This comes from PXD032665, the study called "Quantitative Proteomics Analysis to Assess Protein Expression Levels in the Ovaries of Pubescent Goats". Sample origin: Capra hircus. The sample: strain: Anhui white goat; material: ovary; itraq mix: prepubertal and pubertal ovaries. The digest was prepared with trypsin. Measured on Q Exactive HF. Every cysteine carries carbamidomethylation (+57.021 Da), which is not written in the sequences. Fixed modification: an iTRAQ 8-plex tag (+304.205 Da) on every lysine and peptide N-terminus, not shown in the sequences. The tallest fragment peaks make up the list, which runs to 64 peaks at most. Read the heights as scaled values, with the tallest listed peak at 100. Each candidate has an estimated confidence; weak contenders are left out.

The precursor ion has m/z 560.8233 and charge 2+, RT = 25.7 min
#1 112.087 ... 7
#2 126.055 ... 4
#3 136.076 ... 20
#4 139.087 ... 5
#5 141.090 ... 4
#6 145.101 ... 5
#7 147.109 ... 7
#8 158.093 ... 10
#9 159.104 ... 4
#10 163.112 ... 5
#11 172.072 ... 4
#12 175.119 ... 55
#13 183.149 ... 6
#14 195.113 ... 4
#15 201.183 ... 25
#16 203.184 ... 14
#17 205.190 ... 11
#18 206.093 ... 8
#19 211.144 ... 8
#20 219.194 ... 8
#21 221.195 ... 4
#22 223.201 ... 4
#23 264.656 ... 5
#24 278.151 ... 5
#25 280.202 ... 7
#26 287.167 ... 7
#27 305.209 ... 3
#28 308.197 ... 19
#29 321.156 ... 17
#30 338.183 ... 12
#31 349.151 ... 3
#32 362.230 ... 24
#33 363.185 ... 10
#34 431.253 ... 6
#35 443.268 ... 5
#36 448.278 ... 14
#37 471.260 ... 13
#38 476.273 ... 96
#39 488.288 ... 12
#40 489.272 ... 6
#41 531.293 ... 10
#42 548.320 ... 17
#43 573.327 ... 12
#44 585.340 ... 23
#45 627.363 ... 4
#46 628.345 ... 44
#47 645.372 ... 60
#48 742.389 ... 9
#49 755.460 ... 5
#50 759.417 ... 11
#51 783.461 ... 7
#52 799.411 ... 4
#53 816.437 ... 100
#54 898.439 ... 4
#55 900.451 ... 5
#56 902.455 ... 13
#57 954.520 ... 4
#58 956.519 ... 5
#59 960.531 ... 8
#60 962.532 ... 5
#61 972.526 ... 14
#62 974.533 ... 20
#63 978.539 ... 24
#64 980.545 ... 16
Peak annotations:
175.119  y1
338.183  y2
548.320  y4
645.372  y5
759.417  y6
362.230  b1
476.273  b2
573.327  b3
783.461  b5
158.093  y1-NH3
321.156  y2-NH3
531.293  y4-NH3
628.345  y5-NH3
742.389  y6-NH3
448.278  a2
183.149  internal-PI-CO
195.113  internal-PP
211.144  internal-PI
308.197  internal-PPI
471.260  internal-PPIY
112.087  imm(R-NH3)
136.076  imm(Y)
Possible sequences:
- GNPPIYR, probability 99%
Modified residues: only the fixed ones
Elemental formula: C44[13C]7H81N14[15N]O13
Bond coverage: 5 of 6
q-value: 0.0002
Order not fixed by the main ion series: P4-I5